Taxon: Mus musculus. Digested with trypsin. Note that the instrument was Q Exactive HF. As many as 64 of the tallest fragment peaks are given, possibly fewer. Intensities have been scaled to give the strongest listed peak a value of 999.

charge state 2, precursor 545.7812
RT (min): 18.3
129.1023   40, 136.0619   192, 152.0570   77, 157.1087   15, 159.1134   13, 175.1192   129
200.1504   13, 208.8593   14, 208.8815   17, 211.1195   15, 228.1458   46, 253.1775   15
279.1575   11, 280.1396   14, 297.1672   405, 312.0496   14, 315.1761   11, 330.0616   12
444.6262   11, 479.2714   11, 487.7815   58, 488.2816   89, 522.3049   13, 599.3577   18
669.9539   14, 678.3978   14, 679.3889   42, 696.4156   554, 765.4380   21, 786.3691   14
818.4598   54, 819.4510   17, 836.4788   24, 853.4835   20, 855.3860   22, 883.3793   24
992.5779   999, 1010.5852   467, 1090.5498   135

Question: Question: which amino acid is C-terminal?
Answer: Arginine (R)

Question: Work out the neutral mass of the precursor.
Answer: 1089.548 Da. Working: subtract the proton mass 1.00728 from the m/z, then multiply by 2.

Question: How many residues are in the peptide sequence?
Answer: It has 10 residues.

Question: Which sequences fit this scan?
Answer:
#1 RAS(ph)PPAAGKR	almost certain, 99%

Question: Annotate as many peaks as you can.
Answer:
  175.1192 y(1)+
  599.3577 y(6)+
  696.4156 y(7)+
  228.1458 b(2)+
  157.1087 y(1)-H2O+
  679.3889 y(7)-NH3+
  765.4380 y(8)-H3PO4+
  836.4788 y(9)-H3PO4+
  211.1195 b(2)-NH3+
  297.1672 b(3)-H3PO4+
  818.4598 b(9)-H3PO4+
  200.1504 a(2)+
  1090.5498 prec+
  522.3049 PPAAGK internal

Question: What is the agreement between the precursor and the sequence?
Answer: Calc. m/z 545.7795, error +3.1 ppm.

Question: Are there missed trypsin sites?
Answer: Missed cleavages: 2; C-terminal to R1 and K9.

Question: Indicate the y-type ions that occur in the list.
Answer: y1, y6 and y7.

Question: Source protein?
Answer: La-related protein 4B (Larp4b, Q6A0A2), residues 719 to 728.